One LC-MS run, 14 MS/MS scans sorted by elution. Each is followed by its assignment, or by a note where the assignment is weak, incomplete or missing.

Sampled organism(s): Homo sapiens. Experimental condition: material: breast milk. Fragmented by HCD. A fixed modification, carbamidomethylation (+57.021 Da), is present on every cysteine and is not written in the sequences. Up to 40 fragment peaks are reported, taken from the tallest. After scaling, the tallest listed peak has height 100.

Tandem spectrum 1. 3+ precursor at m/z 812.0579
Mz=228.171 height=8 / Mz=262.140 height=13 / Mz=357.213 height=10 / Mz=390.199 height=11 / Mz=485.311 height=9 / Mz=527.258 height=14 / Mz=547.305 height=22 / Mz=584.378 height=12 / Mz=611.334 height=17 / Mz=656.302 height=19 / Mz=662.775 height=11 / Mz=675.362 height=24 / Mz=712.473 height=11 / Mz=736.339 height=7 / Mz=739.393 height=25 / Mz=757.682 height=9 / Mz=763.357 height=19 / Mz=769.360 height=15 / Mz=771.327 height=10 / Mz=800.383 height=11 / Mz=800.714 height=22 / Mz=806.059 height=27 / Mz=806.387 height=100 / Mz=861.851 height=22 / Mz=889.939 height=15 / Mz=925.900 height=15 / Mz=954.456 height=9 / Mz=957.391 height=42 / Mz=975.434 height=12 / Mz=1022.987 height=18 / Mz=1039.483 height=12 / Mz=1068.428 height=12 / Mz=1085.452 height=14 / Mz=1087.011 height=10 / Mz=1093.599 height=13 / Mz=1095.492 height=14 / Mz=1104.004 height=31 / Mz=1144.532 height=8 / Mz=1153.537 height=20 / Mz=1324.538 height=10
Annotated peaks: b2+ at 228.171; y2+ at 262.140; b3+ at 357.213; y3+ at 390.199; b4+ at 485.311; y4+ at 527.258; b9++ at 547.305; b5+ at 584.378; b10++ at 611.334; y5+ at 656.302; y11-NH3++ at 662.775; b11++ at 675.362; b6+ at 712.473; y18+++ at 736.339; b12++ at 739.393; y19+++ at 769.360; y6+ at 771.327; parent-H2O+++ at 806.059; parent-NH3+++ at 806.387; y14++ at 861.851; b15++ at 889.939; y15++ at 925.900; b16++ at 954.456; y8+ at 957.391; y16++ at 975.434; b17++ at 1022.987; y17++ at 1039.483; y9-NH3+ at 1068.428; y9+ at 1085.452; b18++ at 1087.011; b9+ at 1093.599; y18-NH3++ at 1095.492; y18++ at 1104.004; b19++ at 1144.532; y19++ at 1153.537; y11-NH3+ at 1324.538
Proposed peptide: KVEKVKHEDQQQGEDEHQDK
Match probability: 99%
Calculated monoisotopic mass: 2433.1520 Da; Error: -0.1 ppm; Cleavages seen: 16 of 19; Organism: Homo sapiens; Observed mass: 2433.152 Da

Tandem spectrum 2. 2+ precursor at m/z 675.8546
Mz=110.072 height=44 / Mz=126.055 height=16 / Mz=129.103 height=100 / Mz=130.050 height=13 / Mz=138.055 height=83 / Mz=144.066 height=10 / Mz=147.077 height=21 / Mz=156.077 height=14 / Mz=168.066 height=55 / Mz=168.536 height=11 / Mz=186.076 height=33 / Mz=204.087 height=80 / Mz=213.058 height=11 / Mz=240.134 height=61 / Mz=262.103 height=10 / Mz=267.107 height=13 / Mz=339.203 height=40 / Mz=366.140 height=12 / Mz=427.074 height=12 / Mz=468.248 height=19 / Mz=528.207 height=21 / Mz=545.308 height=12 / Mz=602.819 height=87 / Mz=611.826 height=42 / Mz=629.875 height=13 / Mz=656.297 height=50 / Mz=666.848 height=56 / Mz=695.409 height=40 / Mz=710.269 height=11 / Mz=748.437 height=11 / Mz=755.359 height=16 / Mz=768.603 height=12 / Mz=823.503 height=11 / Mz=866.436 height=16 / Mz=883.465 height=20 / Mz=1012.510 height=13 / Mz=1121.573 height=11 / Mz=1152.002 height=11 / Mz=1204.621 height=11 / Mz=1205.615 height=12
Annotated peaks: Imm-H at 110.072; y1-NH3+ at 130.050; y1+ at 147.077; b2+ at 240.134; y2+ at 262.103; int. HE at 267.107; b3+ at 339.203; b4+ at 468.248; y4+ at 528.207; b9++ at 545.308; b10++ at 602.819; y10-NH3++ at 611.826; y5+ at 656.297; parent-H2O++ at 666.848; b6+ at 695.409; y6+ at 755.359; b7+ at 823.503; y7-NH3+ at 866.436; y7+ at 883.465; y8+ at 1012.510; b10+ at 1204.621; b10+ 13C at 1205.615
Proposed peptide: [Gln->pyro-Glu]-QKVEKVKHEDQ
Match probability: 99%
Calculated monoisotopic mass: 1349.6939 Da; Error: +0.5 ppm; Cleavages seen: 8 of 10; Organism: Homo sapiens; Observed mass: 1349.695 Da

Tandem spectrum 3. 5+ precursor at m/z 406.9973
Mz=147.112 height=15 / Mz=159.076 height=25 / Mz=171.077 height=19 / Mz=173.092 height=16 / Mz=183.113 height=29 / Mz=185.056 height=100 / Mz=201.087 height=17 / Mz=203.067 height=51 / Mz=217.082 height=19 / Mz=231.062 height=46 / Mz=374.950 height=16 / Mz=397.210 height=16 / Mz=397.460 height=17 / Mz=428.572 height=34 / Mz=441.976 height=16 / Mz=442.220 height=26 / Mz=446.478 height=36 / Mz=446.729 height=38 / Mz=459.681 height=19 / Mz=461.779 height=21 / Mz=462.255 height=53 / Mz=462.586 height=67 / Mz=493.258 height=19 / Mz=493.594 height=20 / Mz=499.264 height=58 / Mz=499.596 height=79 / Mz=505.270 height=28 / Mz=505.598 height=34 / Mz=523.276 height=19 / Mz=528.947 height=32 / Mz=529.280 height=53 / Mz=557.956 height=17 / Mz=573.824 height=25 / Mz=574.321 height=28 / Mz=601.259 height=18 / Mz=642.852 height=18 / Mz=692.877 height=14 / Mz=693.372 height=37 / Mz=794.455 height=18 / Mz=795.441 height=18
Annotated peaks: y1+ at 147.112; a2+ at 203.067; b2+ at 231.062; y10+++ at 428.572; y7++ at 461.779; y11+++ at 462.255; y11+++ 13C at 462.586; y12+++ at 505.270; y13+++ at 528.947; y13+++ 13C at 529.280; y14+++ at 557.956; y9++ at 573.824; y9++ 13C at 574.321; y11++ at 692.877; y6+ at 794.455
Proposed peptide: DDQ[Deamidated]SAETHSHKQSRLYK
Match probability: 90%
Competing matches: DDQSAETHSHKQ[Deamidated]SRLYK 5%
Same sequence; the site is what is uncertain.
Calculated monoisotopic mass: 2029.9453 Da; Error: +2.3 ppm; Cleavages seen: 10 of 16; Organism: Homo sapiens; Observed mass: 2029.950 Da

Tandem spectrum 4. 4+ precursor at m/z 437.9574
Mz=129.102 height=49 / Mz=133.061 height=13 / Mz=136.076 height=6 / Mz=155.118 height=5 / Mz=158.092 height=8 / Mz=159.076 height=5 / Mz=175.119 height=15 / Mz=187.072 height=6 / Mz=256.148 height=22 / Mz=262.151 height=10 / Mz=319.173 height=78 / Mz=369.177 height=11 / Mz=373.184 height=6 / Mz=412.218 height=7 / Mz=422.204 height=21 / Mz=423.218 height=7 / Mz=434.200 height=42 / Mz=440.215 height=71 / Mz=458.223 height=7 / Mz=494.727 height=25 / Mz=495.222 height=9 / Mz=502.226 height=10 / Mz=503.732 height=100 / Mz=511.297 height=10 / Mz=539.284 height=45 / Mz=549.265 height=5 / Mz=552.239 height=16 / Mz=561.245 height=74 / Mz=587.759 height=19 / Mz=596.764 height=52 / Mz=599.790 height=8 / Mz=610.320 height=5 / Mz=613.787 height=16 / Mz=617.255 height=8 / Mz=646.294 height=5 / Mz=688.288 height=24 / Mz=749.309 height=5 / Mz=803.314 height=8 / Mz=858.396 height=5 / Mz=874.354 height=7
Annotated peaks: y1-NH3+ at 158.092; int. AD-CO at 159.076; y1+ at 175.119; int. AD at 187.072; y2+ at 262.151; y3+ at 319.173; b3-H2O+ at 369.177; int. DTR at 373.184; y4+ at 434.200; b4-H2O+ at 440.215; b4+ at 458.223; y9-H2O++ at 494.727; y9-NH3++ at 495.222; int. TRDQ[Deamidated] at 502.226; y9++ at 503.732; b5-H2O+ at 539.284; b10-H2O++ at 549.265; y10-H2O++ at 552.239; y10++ at 561.245; y11-H2O++ at 587.759; y11++ at 596.764; b6-H2O+ at 610.320; b11-H2O++ at 613.787; y6-NH3+ at 617.255; y12++ at 646.294; y7+ at 749.309
Proposed peptide: EEKAVADTRDQ[Deamidated]ADGSR
Match probability: 99%
Calculated monoisotopic mass: 1747.7973 Da; Error: +1.8 ppm; Cleavages seen: 9 of 15; Organism: Homo sapiens; Observed mass: 1747.800 Da

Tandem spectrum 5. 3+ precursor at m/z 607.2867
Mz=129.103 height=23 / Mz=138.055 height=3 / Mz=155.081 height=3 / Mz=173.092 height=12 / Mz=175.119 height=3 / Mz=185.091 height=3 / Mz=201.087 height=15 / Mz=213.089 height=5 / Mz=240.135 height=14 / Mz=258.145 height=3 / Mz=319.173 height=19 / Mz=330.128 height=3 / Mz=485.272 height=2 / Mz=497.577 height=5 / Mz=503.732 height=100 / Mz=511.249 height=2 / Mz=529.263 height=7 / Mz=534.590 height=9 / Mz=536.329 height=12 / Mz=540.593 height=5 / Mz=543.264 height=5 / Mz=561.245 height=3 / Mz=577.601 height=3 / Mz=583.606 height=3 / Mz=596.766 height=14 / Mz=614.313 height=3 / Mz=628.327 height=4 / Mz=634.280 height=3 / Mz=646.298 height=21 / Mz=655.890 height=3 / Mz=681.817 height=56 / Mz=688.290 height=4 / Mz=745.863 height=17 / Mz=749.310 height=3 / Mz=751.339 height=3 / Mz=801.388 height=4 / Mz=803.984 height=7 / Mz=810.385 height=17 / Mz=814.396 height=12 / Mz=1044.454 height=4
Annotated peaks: a2+ at 173.092; y1+ at 175.119; b2+ at 201.087; int. EK-H2O at 240.135; int. EK at 258.145; y3+ at 319.173; b3+ at 330.128; y14+++ at 497.577; y9++ at 503.732; b5-H2O+ at 511.249; b5+ at 529.263; y15+++ at 540.593; y10++ at 561.245; y16+++ at 583.606; y11++ at 596.766; b6+ at 628.327; y6+ at 634.280; y12++ at 646.298; y13++ at 681.817; y14++ at 745.863; y7+ at 749.310; b14++ at 751.339; y15++ at 810.385; b8+ at 814.396
Proposed peptide: AEEKAVADTRDQ[Deamidated]ADGSR
Match probability: 99%
Calculated monoisotopic mass: 1818.8344 Da; Error: +2.1 ppm; Cleavages seen: 12 of 16; Organism: Homo sapiens; Observed mass: 1818.838 Da

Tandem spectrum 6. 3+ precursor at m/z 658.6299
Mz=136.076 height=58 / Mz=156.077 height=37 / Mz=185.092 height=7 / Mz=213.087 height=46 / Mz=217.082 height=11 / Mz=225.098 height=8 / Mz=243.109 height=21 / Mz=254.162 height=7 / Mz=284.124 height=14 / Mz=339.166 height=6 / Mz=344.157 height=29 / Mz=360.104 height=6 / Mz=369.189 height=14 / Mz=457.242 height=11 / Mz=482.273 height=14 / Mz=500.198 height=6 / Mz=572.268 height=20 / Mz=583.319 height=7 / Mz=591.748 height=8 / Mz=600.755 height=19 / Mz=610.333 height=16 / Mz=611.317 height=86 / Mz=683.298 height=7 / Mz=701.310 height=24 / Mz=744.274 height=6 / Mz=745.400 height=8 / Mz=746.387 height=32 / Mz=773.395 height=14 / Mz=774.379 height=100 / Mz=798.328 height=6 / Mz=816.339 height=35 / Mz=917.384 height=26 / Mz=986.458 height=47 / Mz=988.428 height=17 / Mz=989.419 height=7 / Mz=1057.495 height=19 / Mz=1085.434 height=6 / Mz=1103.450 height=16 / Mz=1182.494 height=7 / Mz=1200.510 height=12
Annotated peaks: Imm-Y at 136.076; y1+ at 156.077; int. PD-CO at 185.092; int. PD at 213.087; int. TD at 217.082; y2-H2O+ at 225.098; y2+ at 243.109; b2+ at 254.162; int. PDA at 284.124; y3+ at 344.157; int. DED at 360.104; b3+ at 369.189; y4+ at 457.242; b4+ at 482.273; int. PDATD at 500.198; y5+ at 572.268; a5+ at 583.319; y11-H2O++ at 591.748; y11++ at 600.755; b5+ at 611.317; y6-H2O+ at 683.298; y6+ at 701.310; a6+ at 746.387; b6+ at 774.379; y7-H2O+ at 798.328; y7+ at 816.339; y8+ at 917.384; b8+ at 986.458; y9+ at 988.428; b9+ at 1057.495; y10-H2O+ at 1085.434; y10+ at 1103.450; y11-H2O+ at 1182.494; y11+ at 1200.510
Proposed peptide: RPDIQ[Deamidated]YPDATDEDITSH
Match probability: 99%
Calculated monoisotopic mass: 1972.8650 Da; Error: +1.4 ppm; Cleavages seen: 15 of 16; Organism: Homo sapiens; Observed mass: 1972.868 Da

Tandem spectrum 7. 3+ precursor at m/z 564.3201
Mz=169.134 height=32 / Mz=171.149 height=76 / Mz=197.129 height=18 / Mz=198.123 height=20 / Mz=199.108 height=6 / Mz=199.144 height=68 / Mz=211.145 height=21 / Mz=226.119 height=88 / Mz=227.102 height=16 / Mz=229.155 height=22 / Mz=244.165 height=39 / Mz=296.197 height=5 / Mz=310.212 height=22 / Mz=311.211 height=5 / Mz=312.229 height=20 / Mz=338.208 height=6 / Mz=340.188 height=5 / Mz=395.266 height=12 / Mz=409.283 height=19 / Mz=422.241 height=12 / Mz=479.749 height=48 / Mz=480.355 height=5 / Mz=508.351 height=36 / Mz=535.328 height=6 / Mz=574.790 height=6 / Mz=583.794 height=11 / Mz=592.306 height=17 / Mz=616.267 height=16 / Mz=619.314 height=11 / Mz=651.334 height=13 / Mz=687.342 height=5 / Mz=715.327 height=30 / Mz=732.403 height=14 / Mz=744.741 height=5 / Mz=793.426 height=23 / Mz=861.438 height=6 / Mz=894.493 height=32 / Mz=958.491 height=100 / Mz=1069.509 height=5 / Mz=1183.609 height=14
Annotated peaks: int. PV-CO at 169.134; a2+ at 171.149; int. PV at 197.129; int. PQ-CO at 198.123; int. PE-CO at 199.108; b2+ at 199.144; int. LP at 211.145; int. PQ at 226.119; int. PE at 227.102; y2+ at 244.165; int. VLP at 310.212; b3+ at 312.229; int. PEI at 340.188; b4+ at 409.283; int. PVPQ at 422.241; y8++ at 479.749; a5+ at 480.355; b5+ at 508.351; y10-NH3++ at 583.794; y10++ at 592.306; int. PEIM[Oxidation]E at 616.267; y5+ at 619.314; y6+ at 732.403; y7+ at 861.438; y8-CH4SO+ at 894.493; y8+ at 958.491; y10+ at 1183.609
Proposed peptide: VVLPVPQPEIM[Oxidation]EVPK
Match probability: 99%
Calculated monoisotopic mass: 1689.9375 Da; Error: +0.6 ppm; Cleavages seen: 9 of 14; Organism: Homo sapiens; Observed mass: 1689.938 Da

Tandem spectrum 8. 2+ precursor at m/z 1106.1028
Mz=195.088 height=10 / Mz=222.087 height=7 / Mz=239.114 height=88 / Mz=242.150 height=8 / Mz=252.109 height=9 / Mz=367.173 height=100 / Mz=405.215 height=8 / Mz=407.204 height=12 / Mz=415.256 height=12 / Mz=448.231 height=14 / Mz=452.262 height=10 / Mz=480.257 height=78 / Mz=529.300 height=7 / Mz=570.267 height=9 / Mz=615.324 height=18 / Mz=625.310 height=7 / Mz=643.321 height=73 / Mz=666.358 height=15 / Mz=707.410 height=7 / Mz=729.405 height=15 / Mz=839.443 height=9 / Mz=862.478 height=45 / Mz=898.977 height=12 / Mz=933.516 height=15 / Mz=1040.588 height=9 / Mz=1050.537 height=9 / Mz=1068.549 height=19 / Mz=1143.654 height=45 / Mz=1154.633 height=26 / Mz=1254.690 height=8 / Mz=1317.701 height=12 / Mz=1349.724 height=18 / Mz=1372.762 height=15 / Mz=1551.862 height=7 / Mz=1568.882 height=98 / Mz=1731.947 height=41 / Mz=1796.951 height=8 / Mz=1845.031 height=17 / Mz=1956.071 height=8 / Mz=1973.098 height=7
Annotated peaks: b2+ at 239.114; int. QI at 242.150; int. HN at 252.109; b3+ at 367.173; int. QIY at 405.215; y4+ at 415.256; int. PVHN at 448.231; a4+ at 452.262; b4+ at 480.257; y5+ at 529.300; a5+ at 615.324; b5-H2O+ at 625.310; b5+ at 643.321; y6+ at 666.358; b7+ at 839.443; y8+ at 862.478; b16++ at 898.977; y9+ at 933.516; b9-H2O+ at 1050.537; b9+ at 1068.549; y11+ at 1143.654; y12-NH3+ at 1254.690; b12+ at 1349.724; y13+ at 1372.762; y15-NH3+ at 1551.862; y15+ at 1568.882; y16+ at 1731.947; b16+ at 1796.951; y17+ at 1845.031; y18-NH3+ at 1956.071; y18+ at 1973.098
Proposed peptide: THQIYPVTQPLAPVHNPISV
Match probability: 99%
Calculated monoisotopic mass: 2210.1848 Da; Error: +2.8 ppm; Cleavages seen: 11 of 19; Organism: Homo sapiens; Observed mass: 2210.191 Da

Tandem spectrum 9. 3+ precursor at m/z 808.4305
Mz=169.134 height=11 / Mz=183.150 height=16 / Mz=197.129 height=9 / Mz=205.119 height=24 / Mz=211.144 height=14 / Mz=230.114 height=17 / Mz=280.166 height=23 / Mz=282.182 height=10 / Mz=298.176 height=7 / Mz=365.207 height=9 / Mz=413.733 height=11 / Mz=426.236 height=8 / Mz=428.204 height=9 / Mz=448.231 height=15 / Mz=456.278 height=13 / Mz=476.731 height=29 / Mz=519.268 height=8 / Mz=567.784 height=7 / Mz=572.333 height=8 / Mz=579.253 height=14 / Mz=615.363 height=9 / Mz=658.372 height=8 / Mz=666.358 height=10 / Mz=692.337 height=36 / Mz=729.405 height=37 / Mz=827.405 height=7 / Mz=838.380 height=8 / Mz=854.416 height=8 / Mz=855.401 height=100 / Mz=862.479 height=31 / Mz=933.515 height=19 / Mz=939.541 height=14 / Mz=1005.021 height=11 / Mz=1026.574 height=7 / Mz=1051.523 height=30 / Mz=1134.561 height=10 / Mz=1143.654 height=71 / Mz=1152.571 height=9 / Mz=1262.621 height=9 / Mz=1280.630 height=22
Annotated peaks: int. PV-CO at 169.134; int. PL-CO at 183.150; int. PV at 197.129; y2+ at 205.119; int. PL at 211.144; int. TQ at 230.114; int. PVT-H2O at 280.166; int. PLA at 282.182; int. PVT at 298.176; int. PVTQ at 426.236; b7++ at 428.204; int. PVHN at 448.231; b8++ at 476.731; b10-H2O++ at 567.784; y11++ at 572.333; b5+ at 579.253; int. PLAPVH at 615.363; int. PVHNPI at 658.372; y6+ at 666.358; b6+ at 692.337; a7+ at 827.405; b7-NH3+ at 838.380; b7+ at 855.401; y8+ at 862.479; y9+ at 933.515; b18++ at 1005.021; b9+ at 1051.523; b10-H2O+ at 1134.561; y11+ at 1143.654; b10+ at 1152.571; b11-H2O+ at 1262.621; b11+ at 1280.630
Proposed peptide: N[Deamidated]PTHQIYPVTQPLAPVHNPISV
Match probability: 50%
Competing matches: NPTHQ[Deamidated]IYPVTQPLAPVHNPISV 50%
Same sequence; the site is what is uncertain.
Organism: Homo sapiens; Observed mass: 2422.270 Da

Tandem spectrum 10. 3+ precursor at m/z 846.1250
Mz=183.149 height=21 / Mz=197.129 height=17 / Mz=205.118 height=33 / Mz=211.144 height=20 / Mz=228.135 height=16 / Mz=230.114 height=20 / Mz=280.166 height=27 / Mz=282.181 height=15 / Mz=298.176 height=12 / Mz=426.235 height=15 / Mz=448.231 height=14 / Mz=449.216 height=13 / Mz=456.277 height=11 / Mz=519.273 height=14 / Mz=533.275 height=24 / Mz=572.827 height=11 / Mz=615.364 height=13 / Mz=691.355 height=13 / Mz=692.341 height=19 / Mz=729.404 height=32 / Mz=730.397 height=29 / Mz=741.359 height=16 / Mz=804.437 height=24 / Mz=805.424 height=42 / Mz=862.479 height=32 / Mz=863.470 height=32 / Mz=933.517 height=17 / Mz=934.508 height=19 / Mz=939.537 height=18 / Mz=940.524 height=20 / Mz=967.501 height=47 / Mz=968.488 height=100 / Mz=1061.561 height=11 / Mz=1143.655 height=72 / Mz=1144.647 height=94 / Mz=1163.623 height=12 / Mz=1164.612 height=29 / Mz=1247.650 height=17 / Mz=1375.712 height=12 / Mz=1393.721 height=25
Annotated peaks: int. PL-CO at 183.149; int. PV at 197.129; y2+ at 205.118; int. PL at 211.144; b2+ at 228.135; int. TQ at 230.114; int. PVT-H2O at 280.166; int. PLA at 282.181; int. PVT at 298.176; b4+ at 426.235; int. PVHN at 448.231; b9++ at 533.275; int. PLAPVH at 615.364; b6+ at 692.341; int. PTHQ[Deamidated]IY at 741.359; b7+ at 805.424; y8+ at 862.479; y9+ at 933.517; b8+ at 968.488; b19++ at 1061.561; y11+ at 1143.655; b10+ at 1164.612; b11-H2O+ at 1247.650; b12-H2O+ at 1375.712; b12+ at 1393.721
Proposed peptide: LNPTHQ[Deamidated]IYPVTQPLAPVHNPISV
Match probability: 90%
Competing matches: LN[Deamidated]PTHQIYPVTQPLAPVHNPISV 5%
Same sequence; the site is what is uncertain.
Calculated monoisotopic mass: 2535.3486 Da; Error: +1.8 ppm; Cleavages seen: 12 of 22; Organism: Homo sapiens; Observed mass: 2535.353 Da

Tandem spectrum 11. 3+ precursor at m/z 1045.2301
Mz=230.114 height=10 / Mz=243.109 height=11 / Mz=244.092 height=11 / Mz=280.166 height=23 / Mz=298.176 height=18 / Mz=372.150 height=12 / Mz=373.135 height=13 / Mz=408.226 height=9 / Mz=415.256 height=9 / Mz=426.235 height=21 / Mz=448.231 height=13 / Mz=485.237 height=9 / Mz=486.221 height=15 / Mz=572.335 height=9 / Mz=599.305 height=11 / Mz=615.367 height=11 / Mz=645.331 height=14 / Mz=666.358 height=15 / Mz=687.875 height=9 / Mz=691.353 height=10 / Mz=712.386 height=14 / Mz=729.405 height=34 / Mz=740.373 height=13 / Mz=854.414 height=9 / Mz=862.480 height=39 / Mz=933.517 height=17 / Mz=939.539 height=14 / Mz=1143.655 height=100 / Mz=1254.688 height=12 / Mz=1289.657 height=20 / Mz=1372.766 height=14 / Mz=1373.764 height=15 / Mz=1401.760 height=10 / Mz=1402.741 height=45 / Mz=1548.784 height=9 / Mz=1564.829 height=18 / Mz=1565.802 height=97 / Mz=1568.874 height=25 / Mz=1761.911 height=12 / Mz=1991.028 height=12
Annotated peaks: int. TQ at 230.114; b2+ at 244.092; int. PVT-H2O at 280.166; int. PVT at 298.176; b3+ at 373.135; y4+ at 415.256; int. LNPT at 426.235; int. PVHN at 448.231; b4+ at 486.221; y11++ at 572.335; b5+ at 599.305; int. PLAPVH at 615.367; b11++ at 645.331; y6+ at 666.358; b6+ at 712.386; int. PTHQIY at 740.373; y8+ at 862.480; y9+ at 933.517; y11+ at 1143.655; y12-NH3+ at 1254.688; b11+ at 1289.657; y13+ at 1372.766; y13+ 13C at 1373.764; b12+ at 1402.741; b13-NH3+ at 1548.784; b13+ at 1565.802; y15+ at 1568.874; b15+ at 1761.911; b17+ at 1991.028
Proposed peptide: N[Deamidated]QELLLNPTHQIYPVTQPLAPVHNPISV
Match probability: 55%
Competing matches: NQ[Deamidated]ELLLNPTHQIYPVTQPLAPVHNPISV 40%
Same sequence; the site is what is uncertain.
Organism: Homo sapiens; Observed mass: 3132.668 Da

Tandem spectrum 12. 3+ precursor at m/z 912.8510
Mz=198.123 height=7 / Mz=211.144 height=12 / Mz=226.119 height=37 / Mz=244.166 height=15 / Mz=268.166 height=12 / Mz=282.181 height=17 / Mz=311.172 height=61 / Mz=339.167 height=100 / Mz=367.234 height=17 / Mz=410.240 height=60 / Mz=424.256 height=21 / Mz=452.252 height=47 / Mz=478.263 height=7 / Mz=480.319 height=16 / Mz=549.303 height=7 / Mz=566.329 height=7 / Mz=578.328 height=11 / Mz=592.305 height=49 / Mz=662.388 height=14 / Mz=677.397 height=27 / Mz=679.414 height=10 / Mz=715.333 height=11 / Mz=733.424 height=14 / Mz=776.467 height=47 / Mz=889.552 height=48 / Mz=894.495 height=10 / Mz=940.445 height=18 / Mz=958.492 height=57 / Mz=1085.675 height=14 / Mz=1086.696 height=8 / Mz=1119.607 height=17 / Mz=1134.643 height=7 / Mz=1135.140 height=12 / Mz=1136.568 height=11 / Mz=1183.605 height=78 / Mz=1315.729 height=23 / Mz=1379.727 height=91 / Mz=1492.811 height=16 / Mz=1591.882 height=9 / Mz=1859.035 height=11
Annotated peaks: int. QP-CO at 198.123; int. LP at 211.144; int. QP at 226.119; y2+ at 244.166; int. PAV at 268.166; int. PLA at 282.181; b3-NH3+ at 339.167; int. PAVV at 367.234; int. PLAQ at 410.240; b4-NH3+ at 452.252; int. PAVVL at 480.319; b5-NH3+ at 549.303; b5+ at 566.329; int. PLAQPA at 578.328; y10++ at 592.305; b6-NH3+ at 662.388; b6+ at 679.414; int. PEIM[Oxidation]EV at 715.333; b7-NH3+ at 733.424; y8-CH4SO+ at 894.495; y8+ at 958.492; y10-CH4SO+ at 1119.607; y21++ at 1134.643; y21++ 13C at 1135.140; y10+ at 1183.605; y12-CH4SO+ at 1315.729; y12+ at 1379.727; y13+ at 1492.811; y14+ at 1591.882; y17+ at 1859.035
Proposed peptide: QNILPLAQPAVVLPVPQPEIM[Oxidation]EVPK
Match probability: 90%
Calculated monoisotopic mass: 2735.5296 Da; Error: +0.6 ppm; Cleavages seen: 10 of 24; Organism: Homo sapiens; Observed mass: 2735.531 Da

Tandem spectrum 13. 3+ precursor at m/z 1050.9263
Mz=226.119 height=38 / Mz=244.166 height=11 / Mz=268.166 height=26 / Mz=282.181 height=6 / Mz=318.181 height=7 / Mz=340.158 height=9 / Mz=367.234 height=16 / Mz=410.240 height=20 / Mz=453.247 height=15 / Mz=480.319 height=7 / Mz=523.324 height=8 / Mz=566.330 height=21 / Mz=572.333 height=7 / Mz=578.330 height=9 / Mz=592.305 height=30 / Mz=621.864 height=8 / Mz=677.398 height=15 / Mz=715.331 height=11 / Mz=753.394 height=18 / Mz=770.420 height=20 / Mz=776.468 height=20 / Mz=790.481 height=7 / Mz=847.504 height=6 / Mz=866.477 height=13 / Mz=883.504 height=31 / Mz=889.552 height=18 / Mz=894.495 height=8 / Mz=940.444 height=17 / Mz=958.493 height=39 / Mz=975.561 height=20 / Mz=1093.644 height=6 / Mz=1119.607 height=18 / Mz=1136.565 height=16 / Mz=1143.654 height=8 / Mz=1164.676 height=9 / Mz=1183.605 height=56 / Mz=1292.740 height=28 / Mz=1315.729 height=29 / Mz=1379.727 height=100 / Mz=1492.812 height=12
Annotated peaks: int. PQ at 226.119; y2+ at 244.166; int. PAV at 268.166; int. PLA at 282.181; b3+ at 318.181; int. PAVV at 367.234; int. PLAQ at 410.240; int. LPQN at 453.247; int. PAVVL at 480.319; int. PQNIL at 566.330; int. PLAQPA at 578.330; y10++ at 592.305; int. PEIM[Oxidation]EV at 715.331; b7-NH3+ at 753.394; b7+ at 770.420; b8-NH3+ at 866.477; b8+ at 883.504; y8-CH4SO+ at 894.495; y8+ at 958.493; b10+ at 1093.644; y10-CH4SO+ at 1119.607; b11+ at 1164.676; y10+ at 1183.605; b12+ at 1292.740; y12-CH4SO+ at 1315.729; y12+ at 1379.727; y13+ at 1492.812
Proposed peptide: GFLPQNILPLAQPAVVLPVPQPEIM[Oxidation]EVPK
Match probability: 90%
Calculated monoisotopic mass: 3149.7563 Da; Error: +0.3 ppm; Cleavages seen: 11 of 28; Organism: Homo sapiens; Observed mass: 3149.757 Da

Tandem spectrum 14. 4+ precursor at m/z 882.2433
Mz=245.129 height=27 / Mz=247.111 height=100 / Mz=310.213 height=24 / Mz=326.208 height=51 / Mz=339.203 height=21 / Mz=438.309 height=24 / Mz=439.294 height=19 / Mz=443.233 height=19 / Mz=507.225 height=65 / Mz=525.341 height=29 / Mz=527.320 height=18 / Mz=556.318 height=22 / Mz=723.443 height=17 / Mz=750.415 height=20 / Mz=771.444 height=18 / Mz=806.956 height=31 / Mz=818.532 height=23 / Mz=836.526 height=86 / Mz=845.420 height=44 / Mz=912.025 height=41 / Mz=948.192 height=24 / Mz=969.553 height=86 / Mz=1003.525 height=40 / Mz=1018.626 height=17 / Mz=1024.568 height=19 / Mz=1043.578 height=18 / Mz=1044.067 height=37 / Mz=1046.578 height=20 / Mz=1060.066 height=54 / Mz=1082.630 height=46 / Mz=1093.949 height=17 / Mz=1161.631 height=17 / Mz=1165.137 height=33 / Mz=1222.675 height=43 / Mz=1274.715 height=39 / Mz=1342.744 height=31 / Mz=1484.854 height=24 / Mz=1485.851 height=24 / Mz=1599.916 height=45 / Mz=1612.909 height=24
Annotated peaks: int. PF at 245.129; b2+ at 247.111; int. PVL at 310.213; y3+ at 326.208; int. PQI at 339.203; int. PVLK at 438.309; y4+ at 439.294; b4+ at 443.233; int. PFFD at 507.225; int. PVLKS at 525.341; b5+ at 556.318; b7+ at 771.444; y16-H2O++ at 912.025; y25+++ at 948.192; b9+ at 969.553; b10-CH4SO+ at 1018.626; b10+ at 1082.630; y29+++ at 1093.949; y20-H2O++ at 1165.137; y21++ at 1222.675; y13-H2O+ at 1484.854; y13-NH3+ at 1485.851; y14+ at 1599.916
Proposed peptide: VM[Oxidation]PVLKSPTIPFFDPQIPKLTDLENLHLPLP
Match probability: 90%
Calculated monoisotopic mass: 3524.9357 Da; Error: +2.4 ppm; Cleavages seen: 10 of 30; Organism: Homo sapiens; Observed mass: 3524.944 Da